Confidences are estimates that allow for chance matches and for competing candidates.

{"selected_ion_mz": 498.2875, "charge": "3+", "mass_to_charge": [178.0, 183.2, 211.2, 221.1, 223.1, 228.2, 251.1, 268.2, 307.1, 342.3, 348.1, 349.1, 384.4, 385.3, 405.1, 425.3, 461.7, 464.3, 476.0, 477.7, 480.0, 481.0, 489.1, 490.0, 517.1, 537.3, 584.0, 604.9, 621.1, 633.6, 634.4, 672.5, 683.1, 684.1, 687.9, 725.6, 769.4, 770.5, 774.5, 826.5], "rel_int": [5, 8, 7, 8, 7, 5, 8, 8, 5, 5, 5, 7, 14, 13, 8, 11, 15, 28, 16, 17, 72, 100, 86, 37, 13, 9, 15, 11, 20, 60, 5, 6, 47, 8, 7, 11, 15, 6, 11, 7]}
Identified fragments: 221.1 b4^2+, 228.2 b2, 268.2 y5^2+, 477.7 y8^2+, 480.0 b8^2+, 537.3 b9^2+, 584.0 y10^2+, 633.6 y11^2+, 672.5 y6, 683.1 y12^2+, 769.4 y7, 770.5 y7 M+1
Suggested sequence: KVVIVK[Carbamidomethyl]PHDEGSK
Assignment confidence: likely
Could also be: KVVIVKPH[Carbamidomethyl]DEGSK (long shot)

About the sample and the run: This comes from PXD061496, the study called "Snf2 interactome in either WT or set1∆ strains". Sample: Saccharomyces cerevisiae. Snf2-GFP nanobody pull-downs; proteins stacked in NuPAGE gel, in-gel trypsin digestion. Experimental condition: material: Snf2-GFP affinity purification; extract: GFP nanobody pull-down, in-gel trypsin digest. Digestion protease: trypsin. Mass spectrometer used: Orbitrap Fusion. Fragment m/z values are accurate only to about 0.5.